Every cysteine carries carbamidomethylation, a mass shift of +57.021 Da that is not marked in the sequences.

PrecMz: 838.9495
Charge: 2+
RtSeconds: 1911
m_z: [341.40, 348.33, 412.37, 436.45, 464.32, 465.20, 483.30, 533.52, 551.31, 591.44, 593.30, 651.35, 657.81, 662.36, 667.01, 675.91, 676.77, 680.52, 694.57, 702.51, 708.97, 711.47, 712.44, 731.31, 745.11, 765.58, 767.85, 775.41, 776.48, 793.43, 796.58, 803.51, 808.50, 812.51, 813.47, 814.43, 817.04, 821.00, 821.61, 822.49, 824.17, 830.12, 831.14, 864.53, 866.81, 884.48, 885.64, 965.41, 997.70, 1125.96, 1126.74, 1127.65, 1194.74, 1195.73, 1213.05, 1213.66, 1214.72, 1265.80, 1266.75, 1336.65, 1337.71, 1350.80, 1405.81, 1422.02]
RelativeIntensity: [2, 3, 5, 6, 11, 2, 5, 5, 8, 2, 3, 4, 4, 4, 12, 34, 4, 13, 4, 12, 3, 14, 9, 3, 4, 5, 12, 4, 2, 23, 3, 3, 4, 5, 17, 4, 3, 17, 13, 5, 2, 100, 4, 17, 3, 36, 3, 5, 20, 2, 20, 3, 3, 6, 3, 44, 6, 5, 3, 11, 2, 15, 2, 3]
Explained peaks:
y3	341.40
y4	412.37
a5	436.45
b5	464.32
b5 M+1	465.20
y5	483.30
b6	551.31
y6-H2O	593.30
b7-H2O	662.36
y13-H2O^2	667.01
y13^2	675.91
b7	680.52
y14-H2O^2	702.51
y14^2	711.47
y7	712.44
y15^2	767.85
b8-H2O	775.41
b8-H2O M+1	776.48
b8	793.43
y16^2	803.51
y8	813.47
y8 M+1	814.43
prec-H2O^2	830.12
b9	864.53
y9	884.48
y9 M+1	885.64
b10	965.41
y10	997.70
y11	1126.74
y11 M+1	1127.65
b12	1194.74
y12-H2O	1195.73
y12	1213.66
y12 M+1	1214.72
b13	1265.80
b13 M+1	1266.75
b14	1336.65
b14 M+1	1337.71
y13	1350.80
b15-H2O	1405.81
Peptide call: AALAHSEIATTQAASTK(+6)
Confidence: 99%
Elemental formula: C64[13C]6H119N21O26; Share of listed intensity explained: 82%; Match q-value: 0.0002; Taxon: Mus musculus; Precursor neutral mass: 1675.884 Da; Residues whose order the peaks leave open: T11-Q12, S15-K17

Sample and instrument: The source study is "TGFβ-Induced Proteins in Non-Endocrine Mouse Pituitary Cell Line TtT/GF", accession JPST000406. Sample origin: Mus musculus. Conditions of this sample: strain: TtT/GF; material: cultured cells; silac mix: vehicle (light) and SB431542 TGFβ receptor I inhibitor (heavy); fraction: fraction 19. The protease here was trypsin. Instrument for these spectra: LTQ Orbitrap. Fragment m/z values are accurate only to about 0.5.